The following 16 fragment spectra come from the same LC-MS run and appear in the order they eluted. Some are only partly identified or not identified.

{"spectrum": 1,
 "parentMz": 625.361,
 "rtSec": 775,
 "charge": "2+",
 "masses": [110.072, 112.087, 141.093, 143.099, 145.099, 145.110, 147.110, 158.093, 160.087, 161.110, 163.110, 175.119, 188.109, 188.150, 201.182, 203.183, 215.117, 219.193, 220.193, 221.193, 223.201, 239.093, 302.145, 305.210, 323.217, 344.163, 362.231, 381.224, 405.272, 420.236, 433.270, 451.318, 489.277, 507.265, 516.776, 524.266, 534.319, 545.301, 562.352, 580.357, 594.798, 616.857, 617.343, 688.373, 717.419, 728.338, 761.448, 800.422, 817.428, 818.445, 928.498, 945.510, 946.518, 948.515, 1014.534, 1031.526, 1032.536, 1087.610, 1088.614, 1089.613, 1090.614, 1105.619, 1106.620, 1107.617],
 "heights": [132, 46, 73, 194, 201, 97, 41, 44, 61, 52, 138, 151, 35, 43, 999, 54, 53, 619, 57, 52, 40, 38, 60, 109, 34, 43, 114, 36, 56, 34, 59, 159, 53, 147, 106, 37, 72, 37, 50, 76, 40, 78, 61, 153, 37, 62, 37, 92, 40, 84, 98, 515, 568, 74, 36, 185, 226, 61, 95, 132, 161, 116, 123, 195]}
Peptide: (itraq8)-KEAQAVSGR
Certainty: possible
Alternatives: K(itraq8)EAQAVSGR [unlikely]
Peak assignments (top candidate): 175.119 = y1; 489.277 = y5; 617.343 = y6; 688.373 = y7; 817.428 = y8; 562.352 = b2; 761.448 = b4; 381.224 = b4^2; 158.093 = y1-NH3; 215.117 = y2-NH3; 302.145 = y3-NH3; 616.857 = prec-NH3^2; 112.087 = imm(R-NH3)

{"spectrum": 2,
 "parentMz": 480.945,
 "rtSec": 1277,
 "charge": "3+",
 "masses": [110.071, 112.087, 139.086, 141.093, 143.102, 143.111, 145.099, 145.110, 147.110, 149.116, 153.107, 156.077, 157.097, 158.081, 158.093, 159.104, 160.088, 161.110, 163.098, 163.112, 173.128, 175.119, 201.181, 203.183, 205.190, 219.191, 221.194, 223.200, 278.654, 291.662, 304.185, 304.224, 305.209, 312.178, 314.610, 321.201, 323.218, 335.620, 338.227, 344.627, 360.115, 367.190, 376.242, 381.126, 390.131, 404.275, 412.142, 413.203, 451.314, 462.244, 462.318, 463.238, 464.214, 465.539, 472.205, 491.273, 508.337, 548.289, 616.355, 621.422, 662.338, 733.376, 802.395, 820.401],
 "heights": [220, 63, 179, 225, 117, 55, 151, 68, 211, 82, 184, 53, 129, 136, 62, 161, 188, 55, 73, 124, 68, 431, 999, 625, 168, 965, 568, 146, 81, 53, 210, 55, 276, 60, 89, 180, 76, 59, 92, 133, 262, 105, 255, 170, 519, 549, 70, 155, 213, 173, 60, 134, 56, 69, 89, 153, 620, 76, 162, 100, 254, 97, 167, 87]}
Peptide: (itraq8)-AN(deam)GNASLGK(itraq8)
Certainty: probable
Peak assignments: 451.314 = y1; 508.337 = y2; 621.422 = y3; 376.242 = b1; 491.273 = b2; 548.289 = b3; 662.338 = b4; 733.376 = b5; 820.401 = b6; 802.395 = b6-H2O; 305.209 = cleaved tag

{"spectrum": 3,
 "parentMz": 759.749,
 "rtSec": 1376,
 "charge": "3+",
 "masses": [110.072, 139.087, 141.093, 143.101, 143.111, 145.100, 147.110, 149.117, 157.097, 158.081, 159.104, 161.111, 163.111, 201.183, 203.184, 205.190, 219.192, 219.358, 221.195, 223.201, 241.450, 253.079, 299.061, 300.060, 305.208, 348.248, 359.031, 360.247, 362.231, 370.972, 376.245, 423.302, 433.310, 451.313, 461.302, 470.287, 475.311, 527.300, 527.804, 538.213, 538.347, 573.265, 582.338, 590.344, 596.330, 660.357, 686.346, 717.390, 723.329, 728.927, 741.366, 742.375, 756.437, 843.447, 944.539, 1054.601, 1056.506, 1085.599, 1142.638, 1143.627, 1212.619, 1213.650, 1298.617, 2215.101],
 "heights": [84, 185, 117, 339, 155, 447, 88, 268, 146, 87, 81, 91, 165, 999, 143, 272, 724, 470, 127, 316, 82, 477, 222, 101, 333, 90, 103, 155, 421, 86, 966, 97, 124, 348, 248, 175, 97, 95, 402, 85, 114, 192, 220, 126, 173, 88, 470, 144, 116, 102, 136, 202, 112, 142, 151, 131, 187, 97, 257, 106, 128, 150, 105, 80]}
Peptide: (itraq8)-K(itraq8)SDDHLESSMSK(itraq8) as its M+1 isotope
Certainty: probable
Peak assignments: 451.313 = y1; 538.347 = y2; 756.437 = y4; 843.447 = y5; 1085.599 = y7; 470.287 = b3^2; 1054.601 = b4; 527.804 = b4^2; 596.330 = b5^2; 717.390 = b7^2; 110.072 = imm(H)

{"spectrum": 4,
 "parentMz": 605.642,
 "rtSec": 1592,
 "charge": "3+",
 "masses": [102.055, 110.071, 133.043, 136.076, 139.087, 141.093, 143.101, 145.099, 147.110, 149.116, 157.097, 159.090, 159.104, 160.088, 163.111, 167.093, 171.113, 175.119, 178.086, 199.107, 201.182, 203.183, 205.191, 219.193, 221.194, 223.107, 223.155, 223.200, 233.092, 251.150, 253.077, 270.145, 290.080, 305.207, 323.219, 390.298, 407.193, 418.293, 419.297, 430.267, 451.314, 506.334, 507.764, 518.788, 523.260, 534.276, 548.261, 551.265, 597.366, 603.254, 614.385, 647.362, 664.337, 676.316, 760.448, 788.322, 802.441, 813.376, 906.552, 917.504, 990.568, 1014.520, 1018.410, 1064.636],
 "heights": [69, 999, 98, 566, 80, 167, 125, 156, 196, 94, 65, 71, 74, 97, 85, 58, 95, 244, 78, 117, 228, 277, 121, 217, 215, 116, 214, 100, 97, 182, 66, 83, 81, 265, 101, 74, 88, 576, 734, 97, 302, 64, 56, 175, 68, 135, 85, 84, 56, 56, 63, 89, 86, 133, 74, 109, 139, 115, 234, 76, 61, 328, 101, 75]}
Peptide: HLINEGHPDSEQIGIR
Certainty: likely
Peak assignments: 175.119 = y1; 802.441 = y7; 1014.520 = y9; 507.764 = y9^2; 251.150 = b2; 664.337 = b6; 223.155 = a2; 102.055 = imm(E); 110.071 = imm(H)

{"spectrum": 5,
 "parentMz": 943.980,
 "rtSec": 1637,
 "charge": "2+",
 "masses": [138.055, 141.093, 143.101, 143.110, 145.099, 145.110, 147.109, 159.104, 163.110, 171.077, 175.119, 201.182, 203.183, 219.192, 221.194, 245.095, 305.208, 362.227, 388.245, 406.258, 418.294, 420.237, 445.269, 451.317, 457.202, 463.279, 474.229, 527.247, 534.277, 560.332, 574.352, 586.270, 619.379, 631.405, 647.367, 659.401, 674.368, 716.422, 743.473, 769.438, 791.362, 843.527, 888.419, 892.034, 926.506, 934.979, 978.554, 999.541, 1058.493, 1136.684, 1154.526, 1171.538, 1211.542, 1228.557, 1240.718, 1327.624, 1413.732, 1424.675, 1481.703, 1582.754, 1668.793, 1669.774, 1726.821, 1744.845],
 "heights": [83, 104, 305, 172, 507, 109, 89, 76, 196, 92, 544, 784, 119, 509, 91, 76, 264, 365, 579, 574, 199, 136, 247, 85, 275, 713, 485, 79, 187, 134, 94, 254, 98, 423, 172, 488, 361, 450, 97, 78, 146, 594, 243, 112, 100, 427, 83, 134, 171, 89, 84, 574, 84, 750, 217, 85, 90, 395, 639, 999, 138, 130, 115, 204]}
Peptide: (itraq8)-TGPVGP(ox)P(ox)GPP(ox)GFP(ox)GER
Certainty: likely
Peak assignments: 175.119 = y1; 474.229 = y4; 791.362 = y7; 888.419 = y8; 1058.493 = y10; 1171.538 = y11; 586.270 = y11^2; 1228.557 = y12; 1327.624 = y13; 1424.675 = y14; 1481.703 = y15; 406.258 = b1; 463.279 = b2; 560.332 = b3; 659.401 = b4; 716.422 = b5; 999.541 = b8; 1413.732 = b12; 457.202 = y4-NH3; 1211.542 = y12-NH3; 445.269 = b2-H2O; 631.405 = a4; 934.979 = prec-H2O^2; 171.077 = internal-GP(ox)

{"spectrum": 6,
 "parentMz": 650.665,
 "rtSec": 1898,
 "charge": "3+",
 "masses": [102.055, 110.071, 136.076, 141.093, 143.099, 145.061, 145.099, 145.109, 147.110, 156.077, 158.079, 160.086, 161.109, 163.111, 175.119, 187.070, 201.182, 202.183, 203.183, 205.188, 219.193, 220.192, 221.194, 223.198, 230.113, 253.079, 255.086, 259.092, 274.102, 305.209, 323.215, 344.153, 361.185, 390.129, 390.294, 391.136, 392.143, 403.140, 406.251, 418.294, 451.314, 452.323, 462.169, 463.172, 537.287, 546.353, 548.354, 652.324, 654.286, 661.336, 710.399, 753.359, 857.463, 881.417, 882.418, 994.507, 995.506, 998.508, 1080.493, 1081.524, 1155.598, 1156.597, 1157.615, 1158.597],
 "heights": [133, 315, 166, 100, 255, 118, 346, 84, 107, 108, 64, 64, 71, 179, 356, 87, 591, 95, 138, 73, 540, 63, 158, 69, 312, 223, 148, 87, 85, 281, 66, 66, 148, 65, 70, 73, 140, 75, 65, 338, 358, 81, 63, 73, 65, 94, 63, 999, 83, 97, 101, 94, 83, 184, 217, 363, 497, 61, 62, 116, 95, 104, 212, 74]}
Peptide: SGEELIAQQHFGSDK(itraq8)
Certainty: probable
Peak assignments: 451.314 = y1; 710.399 = y4; 857.463 = y5; 994.507 = y6; 661.336 = y9^2; 145.061 = b2; 274.102 = b3; 403.140 = b4; 652.324 = y9-H2O^2; 102.055 = imm(E); 110.071 = imm(H); 305.209 = cleaved tag

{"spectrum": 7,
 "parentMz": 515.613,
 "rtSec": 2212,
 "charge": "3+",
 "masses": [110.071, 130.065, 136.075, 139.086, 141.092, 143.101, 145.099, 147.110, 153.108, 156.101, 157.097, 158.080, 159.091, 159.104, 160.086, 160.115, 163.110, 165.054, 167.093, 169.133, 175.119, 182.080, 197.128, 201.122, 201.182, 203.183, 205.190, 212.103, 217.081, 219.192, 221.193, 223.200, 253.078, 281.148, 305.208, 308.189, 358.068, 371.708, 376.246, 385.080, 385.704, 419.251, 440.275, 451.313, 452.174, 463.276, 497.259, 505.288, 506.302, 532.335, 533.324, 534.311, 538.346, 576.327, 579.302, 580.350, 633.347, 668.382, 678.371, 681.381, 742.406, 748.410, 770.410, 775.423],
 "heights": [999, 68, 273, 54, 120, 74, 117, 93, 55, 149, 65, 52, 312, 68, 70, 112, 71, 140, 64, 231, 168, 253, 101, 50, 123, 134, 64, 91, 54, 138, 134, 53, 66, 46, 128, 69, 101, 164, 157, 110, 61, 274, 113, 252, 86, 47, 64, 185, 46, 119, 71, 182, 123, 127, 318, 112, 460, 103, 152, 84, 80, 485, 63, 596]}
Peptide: (itraq8)-AEAGHPVFAWR
Certainty: confident
Peak assignments: 175.119 = y1; 579.302 = y4; 678.371 = y5; 775.423 = y6; 376.246 = b1; 505.288 = b2; 576.327 = b3; 633.347 = b4; 770.410 = b5; 385.704 = b5^2; 110.071 = imm(H); 159.091 = imm(W)

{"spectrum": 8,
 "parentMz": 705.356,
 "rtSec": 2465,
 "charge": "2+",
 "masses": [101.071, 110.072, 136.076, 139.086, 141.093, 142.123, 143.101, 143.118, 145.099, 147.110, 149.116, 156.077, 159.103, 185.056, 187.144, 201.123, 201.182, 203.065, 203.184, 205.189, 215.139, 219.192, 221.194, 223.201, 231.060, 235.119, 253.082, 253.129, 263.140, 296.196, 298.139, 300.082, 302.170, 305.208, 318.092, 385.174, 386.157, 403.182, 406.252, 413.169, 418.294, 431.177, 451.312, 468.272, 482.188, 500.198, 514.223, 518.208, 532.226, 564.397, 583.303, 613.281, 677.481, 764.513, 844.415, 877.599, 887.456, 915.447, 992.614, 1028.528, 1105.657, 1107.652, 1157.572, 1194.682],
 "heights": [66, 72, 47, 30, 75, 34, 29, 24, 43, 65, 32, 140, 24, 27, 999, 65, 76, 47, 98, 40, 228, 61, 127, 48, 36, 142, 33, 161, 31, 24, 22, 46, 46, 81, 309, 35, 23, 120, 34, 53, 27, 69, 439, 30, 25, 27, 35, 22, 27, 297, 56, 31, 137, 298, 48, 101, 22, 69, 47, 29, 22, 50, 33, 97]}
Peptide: (itraq8)-YDFNALEPH
Certainty: probable
Peak assignments: 156.077 = y1; 253.129 = y2; 468.272 = b1; 583.303 = b2; 844.415 = b4; 915.447 = b5; 1028.528 = b6; 1157.572 = b7; 235.119 = y2-H2O; 887.456 = a5; 110.072 = imm(H); 136.076 = imm(Y)

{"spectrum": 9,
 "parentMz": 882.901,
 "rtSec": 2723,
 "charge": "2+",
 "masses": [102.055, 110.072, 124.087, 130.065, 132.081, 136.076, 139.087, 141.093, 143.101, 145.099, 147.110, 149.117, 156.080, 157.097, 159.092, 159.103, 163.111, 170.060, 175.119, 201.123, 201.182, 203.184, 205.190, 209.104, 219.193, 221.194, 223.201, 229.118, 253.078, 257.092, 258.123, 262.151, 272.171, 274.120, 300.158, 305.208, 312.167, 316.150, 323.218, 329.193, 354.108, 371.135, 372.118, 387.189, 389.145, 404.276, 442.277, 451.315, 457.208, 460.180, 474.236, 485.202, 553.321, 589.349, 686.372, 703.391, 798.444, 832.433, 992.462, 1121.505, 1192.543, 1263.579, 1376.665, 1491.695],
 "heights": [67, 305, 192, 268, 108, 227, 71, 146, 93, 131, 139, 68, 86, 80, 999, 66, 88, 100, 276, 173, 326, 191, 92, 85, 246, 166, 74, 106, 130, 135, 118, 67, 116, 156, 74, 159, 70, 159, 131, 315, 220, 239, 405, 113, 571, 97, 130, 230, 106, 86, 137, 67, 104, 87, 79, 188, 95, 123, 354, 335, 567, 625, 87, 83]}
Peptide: WSDIAAEC(cam)ENFLGPR
Certainty: confident
Peak assignments: 175.119 = y1; 272.171 = y2; 329.193 = y3; 442.277 = y4; 589.349 = y5; 703.391 = y6; 832.433 = y7; 992.462 = y8; 1121.505 = y9; 1192.543 = y10; 1263.579 = y11; 1376.665 = y12; 1491.695 = y13; 274.120 = b2; 389.145 = b3; 312.167 = y3-NH3; 371.135 = b3-H2O; 201.123 = internal-DI-CO; 229.118 = internal-DI; 300.158 = internal-DIA; 316.150 = internal-SDI; 387.189 = internal-SDIA; 102.055 = imm(E); 159.092 = imm(W)

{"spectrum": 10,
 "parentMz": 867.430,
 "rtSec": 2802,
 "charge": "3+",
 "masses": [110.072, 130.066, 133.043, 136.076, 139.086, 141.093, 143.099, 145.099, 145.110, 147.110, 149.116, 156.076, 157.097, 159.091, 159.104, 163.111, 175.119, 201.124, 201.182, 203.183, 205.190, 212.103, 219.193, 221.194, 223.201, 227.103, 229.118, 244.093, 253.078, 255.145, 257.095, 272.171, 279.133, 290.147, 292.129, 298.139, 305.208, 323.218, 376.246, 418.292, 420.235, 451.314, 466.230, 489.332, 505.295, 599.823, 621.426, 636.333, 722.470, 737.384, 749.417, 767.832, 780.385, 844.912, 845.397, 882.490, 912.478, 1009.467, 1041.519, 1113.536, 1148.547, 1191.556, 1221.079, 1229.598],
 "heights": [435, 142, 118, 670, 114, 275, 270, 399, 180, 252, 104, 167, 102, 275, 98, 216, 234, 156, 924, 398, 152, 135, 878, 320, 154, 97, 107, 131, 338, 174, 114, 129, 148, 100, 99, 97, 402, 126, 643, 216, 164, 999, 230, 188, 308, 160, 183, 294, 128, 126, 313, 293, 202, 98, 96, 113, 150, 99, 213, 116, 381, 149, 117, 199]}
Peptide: (itraq8)-AEMLYEGPSDDLAC(cam)TGIK(itraq8) with a sodium ion in place of a proton (+21.982 Da) (unlocalised)
Certainty: probable
Peak assignments: 451.314 = y1; 621.426 = y3; 722.470 = y4; 882.490 = y5; 780.385 = y12^2; 844.912 = y13^2; 376.246 = b1; 505.295 = b2; 636.333 = b3; 749.417 = b4; 912.478 = b5; 1041.519 = b6; 133.043 = imm(C(cam)); 136.076 = imm(Y)

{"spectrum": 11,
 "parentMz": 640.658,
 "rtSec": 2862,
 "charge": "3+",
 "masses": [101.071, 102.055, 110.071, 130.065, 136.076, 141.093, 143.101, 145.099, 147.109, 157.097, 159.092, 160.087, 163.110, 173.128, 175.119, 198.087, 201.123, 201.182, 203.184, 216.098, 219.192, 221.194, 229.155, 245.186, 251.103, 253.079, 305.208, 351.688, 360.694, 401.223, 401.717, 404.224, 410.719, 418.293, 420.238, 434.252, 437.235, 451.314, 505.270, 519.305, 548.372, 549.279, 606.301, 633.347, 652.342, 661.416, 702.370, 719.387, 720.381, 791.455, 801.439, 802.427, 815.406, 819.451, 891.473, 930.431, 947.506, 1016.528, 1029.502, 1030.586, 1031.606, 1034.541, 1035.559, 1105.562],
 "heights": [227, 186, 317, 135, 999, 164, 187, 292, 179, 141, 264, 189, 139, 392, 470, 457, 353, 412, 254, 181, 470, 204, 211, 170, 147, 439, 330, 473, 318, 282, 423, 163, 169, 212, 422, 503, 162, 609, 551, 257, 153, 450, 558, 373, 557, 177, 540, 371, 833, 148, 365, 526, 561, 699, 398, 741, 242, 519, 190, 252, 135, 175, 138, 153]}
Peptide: (itraq8)-EN(deam)GLTAVDYFTQTR
Certainty: confident
Peak assignments: 175.119 = y1; 404.224 = y3; 505.270 = y4; 652.342 = y5; 815.406 = y6; 930.431 = y7; 1029.502 = y8; 434.252 = b1; 549.279 = b2; 606.301 = b3; 719.387 = b4; 891.473 = b6; 1105.562 = b8; 702.370 = b4-NH3; 802.427 = b5-H2O; 101.071 = imm(Q); 102.055 = imm(E); 136.076 = imm(Y)

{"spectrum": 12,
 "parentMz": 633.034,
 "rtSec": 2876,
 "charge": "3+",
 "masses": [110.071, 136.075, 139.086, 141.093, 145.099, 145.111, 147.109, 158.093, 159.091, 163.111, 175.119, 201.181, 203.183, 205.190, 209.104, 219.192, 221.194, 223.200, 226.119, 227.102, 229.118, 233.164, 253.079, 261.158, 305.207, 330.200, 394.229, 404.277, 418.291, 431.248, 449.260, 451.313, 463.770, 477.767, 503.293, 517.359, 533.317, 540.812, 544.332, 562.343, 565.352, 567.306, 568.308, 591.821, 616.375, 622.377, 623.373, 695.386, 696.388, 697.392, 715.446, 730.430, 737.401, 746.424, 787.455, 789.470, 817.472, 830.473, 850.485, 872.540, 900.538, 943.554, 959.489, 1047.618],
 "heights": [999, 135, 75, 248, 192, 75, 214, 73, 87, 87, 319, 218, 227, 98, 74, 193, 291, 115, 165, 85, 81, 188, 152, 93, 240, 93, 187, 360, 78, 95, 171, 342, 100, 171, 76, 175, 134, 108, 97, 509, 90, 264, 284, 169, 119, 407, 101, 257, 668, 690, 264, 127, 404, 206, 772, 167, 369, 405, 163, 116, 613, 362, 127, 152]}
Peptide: (itraq8)-VLNN(deam)AHLDVLNLTR
Certainty: likely
Alternatives: (itraq8)-VLN(deam)NAHLDVLNLTR [unlikely]
Peak assignments (top candidate): 175.119 = y1; 503.293 = y4; 616.375 = y5; 715.446 = y6; 830.473 = y7; 943.554 = y8; 540.812 = y9^2; 404.277 = b1; 517.359 = b2; 746.424 = b4; 817.472 = b5; 477.767 = b6^2; 591.821 = b8^2; 158.093 = y1-NH3; 463.770 = y8-NH3^2; 789.470 = a5; 110.071 = imm(H)

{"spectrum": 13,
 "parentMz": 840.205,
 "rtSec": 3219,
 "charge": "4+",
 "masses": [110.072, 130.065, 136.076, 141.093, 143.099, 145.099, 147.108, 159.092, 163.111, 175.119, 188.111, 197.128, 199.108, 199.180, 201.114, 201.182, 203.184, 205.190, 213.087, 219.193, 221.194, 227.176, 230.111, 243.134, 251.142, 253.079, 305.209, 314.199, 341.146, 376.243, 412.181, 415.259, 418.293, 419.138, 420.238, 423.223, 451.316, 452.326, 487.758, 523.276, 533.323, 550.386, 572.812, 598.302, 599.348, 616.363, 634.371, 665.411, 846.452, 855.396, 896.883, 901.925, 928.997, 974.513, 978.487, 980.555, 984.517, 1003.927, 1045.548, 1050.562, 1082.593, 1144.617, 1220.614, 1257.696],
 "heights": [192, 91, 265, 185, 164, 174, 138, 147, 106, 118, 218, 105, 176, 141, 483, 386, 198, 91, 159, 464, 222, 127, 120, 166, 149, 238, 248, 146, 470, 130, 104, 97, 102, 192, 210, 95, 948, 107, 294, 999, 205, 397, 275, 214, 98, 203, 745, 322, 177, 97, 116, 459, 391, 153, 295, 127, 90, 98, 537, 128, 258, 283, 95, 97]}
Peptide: (itraq8)-DLTPDQAVLLEPMGVAHNAVDSIDVK(itraq8) as its M+2 isotope
Certainty: confident
Peak assignments: 451.316 = y1; 550.386 = y2; 665.411 = y3; 980.555 = y6; 928.997 = y15^2; 420.238 = b1; 533.323 = b2; 634.371 = b3; 846.452 = b5; 974.513 = b6; 1045.548 = b7; 1144.617 = b8; 1257.696 = b9; 984.517 = y16-H2O^2; 616.363 = b3-H2O; 341.146 = internal-PDQ; 412.181 = internal-PDQA; 110.072 = imm(H)

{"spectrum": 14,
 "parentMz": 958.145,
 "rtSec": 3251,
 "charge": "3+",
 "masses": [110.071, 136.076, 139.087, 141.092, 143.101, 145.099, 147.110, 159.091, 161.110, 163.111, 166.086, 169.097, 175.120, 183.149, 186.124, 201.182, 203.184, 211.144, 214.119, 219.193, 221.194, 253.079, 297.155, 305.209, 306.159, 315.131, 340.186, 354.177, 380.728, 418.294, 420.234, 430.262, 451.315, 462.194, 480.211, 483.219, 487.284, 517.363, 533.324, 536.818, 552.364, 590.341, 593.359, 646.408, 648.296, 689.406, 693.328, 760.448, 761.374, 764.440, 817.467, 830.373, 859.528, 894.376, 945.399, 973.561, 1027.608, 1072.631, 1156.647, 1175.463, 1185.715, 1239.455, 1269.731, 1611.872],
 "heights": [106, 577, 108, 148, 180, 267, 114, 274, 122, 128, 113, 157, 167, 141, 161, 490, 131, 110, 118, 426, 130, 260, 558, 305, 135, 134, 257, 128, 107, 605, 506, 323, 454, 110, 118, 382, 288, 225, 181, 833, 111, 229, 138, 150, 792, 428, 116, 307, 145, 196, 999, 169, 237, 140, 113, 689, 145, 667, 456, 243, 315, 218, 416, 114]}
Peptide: (itraq8)-IVENVNVIIATYNDDTGPM(ox)GEMR as its M+1 isotope
Certainty: likely
Alternatives: (itraq8)-IVENVNVIIATYN(deam)DDTGPM(ox)GEMR [unlikely]
Peak assignments (top candidate): 175.120 = y1; 306.159 = y2; 894.376 = y8; 418.294 = b1; 517.363 = b2; 646.408 = b3; 760.448 = b4; 859.528 = b5; 973.561 = b6; 1072.631 = b7; 1185.715 = b8; 136.076 = imm(Y)

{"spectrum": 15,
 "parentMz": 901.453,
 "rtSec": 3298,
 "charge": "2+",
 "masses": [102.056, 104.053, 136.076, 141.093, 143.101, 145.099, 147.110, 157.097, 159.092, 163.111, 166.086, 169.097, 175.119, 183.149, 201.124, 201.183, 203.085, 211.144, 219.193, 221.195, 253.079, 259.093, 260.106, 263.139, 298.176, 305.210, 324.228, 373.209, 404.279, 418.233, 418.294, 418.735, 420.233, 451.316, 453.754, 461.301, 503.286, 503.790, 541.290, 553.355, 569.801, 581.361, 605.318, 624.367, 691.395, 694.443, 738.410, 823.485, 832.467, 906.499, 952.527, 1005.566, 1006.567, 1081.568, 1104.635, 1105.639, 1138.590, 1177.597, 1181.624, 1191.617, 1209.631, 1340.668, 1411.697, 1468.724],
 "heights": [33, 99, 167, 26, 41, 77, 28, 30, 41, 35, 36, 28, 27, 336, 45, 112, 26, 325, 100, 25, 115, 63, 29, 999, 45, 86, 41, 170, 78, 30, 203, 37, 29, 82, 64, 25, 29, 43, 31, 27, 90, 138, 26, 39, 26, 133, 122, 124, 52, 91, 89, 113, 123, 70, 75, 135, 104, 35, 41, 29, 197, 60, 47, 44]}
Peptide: (itraq8)-LYIEEEGAMAGAPF
Certainty: confident
Peak assignments: 166.086 = y1; 263.139 = y2; 418.294 = b1; 581.361 = b2; 694.443 = b3; 823.485 = b4; 952.527 = b5; 1081.568 = b6; 1138.590 = b7; 1209.631 = b8; 1340.668 = b9; 1411.697 = b10; 1468.724 = b11; 1191.617 = b8-H2O; 169.097 = internal-AP; 203.085 = internal-AM; 259.093 = internal-EE; 260.106 = internal-GAM; 102.056 = imm(E); 104.053 = imm(M); 136.076 = imm(Y); 305.210 = cleaved tag

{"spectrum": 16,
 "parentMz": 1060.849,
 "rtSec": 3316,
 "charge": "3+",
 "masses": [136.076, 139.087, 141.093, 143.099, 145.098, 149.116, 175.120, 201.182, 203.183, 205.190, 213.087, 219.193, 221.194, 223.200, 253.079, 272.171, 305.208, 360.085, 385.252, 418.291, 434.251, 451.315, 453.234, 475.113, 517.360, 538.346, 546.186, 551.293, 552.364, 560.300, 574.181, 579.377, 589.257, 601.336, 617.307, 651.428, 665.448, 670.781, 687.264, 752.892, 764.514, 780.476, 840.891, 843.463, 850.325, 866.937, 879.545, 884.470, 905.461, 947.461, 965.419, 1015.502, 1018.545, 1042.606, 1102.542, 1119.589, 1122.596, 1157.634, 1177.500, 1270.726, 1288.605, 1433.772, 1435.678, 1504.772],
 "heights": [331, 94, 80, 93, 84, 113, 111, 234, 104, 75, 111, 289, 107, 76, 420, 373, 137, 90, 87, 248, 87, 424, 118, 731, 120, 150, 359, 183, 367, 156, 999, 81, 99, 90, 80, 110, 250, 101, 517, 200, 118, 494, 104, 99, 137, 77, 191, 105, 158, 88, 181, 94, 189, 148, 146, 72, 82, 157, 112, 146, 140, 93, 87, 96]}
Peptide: (itraq8)-ESGQQAITM(ox)IDSYFGESGDIESEIPR as its M+1 isotope
Certainty: probable
Peak assignments: 175.120 = y1; 272.171 = y2; 385.252 = y3; 601.336 = y5; 843.463 = y7; 1015.502 = y9; 1102.542 = y10; 1288.605 = y12; 1435.678 = y13; 434.251 = b1; 905.461 = b6; 1018.545 = b7; 1119.589 = b8; 560.300 = b3-H2O; 136.076 = imm(Y)

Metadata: The sample analysed here came from Penaeus vannamei. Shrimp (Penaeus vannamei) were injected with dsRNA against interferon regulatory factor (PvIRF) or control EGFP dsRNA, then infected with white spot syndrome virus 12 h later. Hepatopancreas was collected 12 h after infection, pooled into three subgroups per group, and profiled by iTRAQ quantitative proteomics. Sample conditions: material: hepatopancreas; treatment: white spot syndrome virus infection; time: 12 h post infection. Protease used: trypsin. Spectrometer: Q Exactive HF.